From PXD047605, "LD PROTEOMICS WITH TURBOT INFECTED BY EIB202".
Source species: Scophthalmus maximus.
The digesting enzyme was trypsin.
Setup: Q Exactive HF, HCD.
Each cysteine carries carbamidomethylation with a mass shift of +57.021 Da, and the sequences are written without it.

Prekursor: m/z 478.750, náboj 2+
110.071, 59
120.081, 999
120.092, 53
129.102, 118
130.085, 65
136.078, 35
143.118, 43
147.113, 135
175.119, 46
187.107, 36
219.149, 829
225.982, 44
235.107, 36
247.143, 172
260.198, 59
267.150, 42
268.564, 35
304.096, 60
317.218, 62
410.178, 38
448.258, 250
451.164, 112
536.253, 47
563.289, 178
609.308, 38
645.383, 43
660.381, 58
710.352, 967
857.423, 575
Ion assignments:
m/z 120.08: immonium F
m/z 710.35: y6
m/z 219.15: a2
m/z 857.42: y7
m/z 448.26: y4
m/z 563.29: y5
m/z 247.14: b2
m/z 147.11: y1
m/z 129.10: y1-H2O
m/z 451.16: int FDMG
m/z 130.09: y1-NH3
m/z 317.22: y3
m/z 304.10: int DMG
m/z 260.20: y2
Sequence: VFFDMGIK
Certainty: very strong
Competing matches: none found
Elemental formula: C46H69N9O11S
Monoisotopic mass: 955.4837 Da
Stretches of unproven order: none